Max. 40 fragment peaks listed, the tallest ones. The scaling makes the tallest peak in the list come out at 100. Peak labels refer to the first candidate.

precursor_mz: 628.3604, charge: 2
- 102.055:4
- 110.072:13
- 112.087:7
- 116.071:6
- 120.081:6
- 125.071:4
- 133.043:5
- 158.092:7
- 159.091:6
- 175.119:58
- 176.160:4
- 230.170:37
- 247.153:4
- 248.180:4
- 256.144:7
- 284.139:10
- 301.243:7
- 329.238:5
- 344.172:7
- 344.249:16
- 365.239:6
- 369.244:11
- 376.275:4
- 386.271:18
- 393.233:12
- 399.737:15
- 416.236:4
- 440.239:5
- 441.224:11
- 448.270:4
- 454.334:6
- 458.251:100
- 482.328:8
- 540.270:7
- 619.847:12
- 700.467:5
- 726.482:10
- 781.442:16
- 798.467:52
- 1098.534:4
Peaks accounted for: y1+ = 175.119, y3+ = 458.251, b1+ = 386.271, b5+ = 798.467, b5++ = 399.737, y1-NH3+ = 158.092, y2-NH3+ = 344.172, y3-H2O+ = 440.239, y3-NH3+ = 441.224, b2-NH3+ = 482.328, b5-NH3+ = 781.442, precursor-NH3++ = 619.847, int(PW-CO) = 256.144, int(PW) = 284.139, imm R-NH3 = 112.087, imm W = 159.091, tag ion = 230.170
Peptide call: (+229.16)-RIPSDPWR
Confidence: 0.95
Theoretical neutral mass: 1254.7036 Da | Precursor mass error: +2.1 ppm | Intensity explained: 71% | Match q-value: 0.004 | Residues whose order the peaks leave open: I2-D5, P6-W7

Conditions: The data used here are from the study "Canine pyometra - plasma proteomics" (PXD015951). Sample species: Canis lupus familiaris. Experimental condition: material: blood plasma. Protease for the digest: trypsin. Instrument of acquisition: Q Exactive Plus.